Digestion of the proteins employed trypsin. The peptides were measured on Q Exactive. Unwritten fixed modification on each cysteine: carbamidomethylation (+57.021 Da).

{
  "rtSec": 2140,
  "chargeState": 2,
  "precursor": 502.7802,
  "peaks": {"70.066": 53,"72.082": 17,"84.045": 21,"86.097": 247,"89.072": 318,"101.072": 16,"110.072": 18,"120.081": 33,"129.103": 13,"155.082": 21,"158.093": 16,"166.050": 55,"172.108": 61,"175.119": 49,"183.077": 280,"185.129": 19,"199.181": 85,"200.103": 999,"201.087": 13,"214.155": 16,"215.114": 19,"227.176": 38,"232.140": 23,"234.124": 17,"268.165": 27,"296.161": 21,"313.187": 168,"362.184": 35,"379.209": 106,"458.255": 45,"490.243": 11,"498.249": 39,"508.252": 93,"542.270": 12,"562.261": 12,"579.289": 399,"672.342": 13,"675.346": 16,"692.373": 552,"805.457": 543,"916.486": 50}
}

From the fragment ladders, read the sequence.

Precursor m/z 502.7802, charge 2+, neutral mass 1003.546 Da.

The y series goes from the C-terminus, and its starting value is water plus a proton (19.018):
y1 175.119: +156.101 = R
y2 232.140: +57.021 = G
y3 379.209: +147.069 = F
y4 508.252: +129.043 = E
y5 579.289: +71.037 = A
y6 692.373: +113.084 = L/I
y7 805.457: +113.084 = L/I
Gap between the last y ion and the whole peptide (MH+): 199.10 = a gap that could be A + Q

b fragments, read from the N-terminus, starting with one proton (1.007):
b2 200.103: +199.096 = a gap that could be A + Q
b3 313.187: +113.084 = L/I

Result: (199.096 Da)LLAEFGR, incomplete where a mass is shown. I and L are not distinguished.

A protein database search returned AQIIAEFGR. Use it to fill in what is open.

AQ accounts for the 199.096 gap (calc. 199.096).
Whole peptide: calculated 1003.545 Da, measured 1003.546.

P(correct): 99%
Labelled peaks: 84.05 = imm E-H2O; 86.10 = imm L/I; 101.07 = imm Q; 120.08 = imm F; 158.09 = y1-NH3+; 172.11 = a2+; 175.12 = y1+; 183.08 = b2-NH3+; 185.13 = int IA; 199.18 = int II-CO; 200.10 = b2+; 201.09 = int AE; 215.11 = y2-NH3+; 227.18 = int II; 232.14 = y2+; 296.16 = b3-NH3+; 313.19 = b3+; 362.18 = y3-NH3+; 379.21 = y3+; 458.26 = y8-H2O++; 490.24 = y4-H2O+; 508.25 = y4+; 562.26 = y5-NH3+; 579.29 = y5+; 675.35 = y6-NH3+; 692.37 = y6+; 805.46 = y7+; 916.49 = y8-NH3+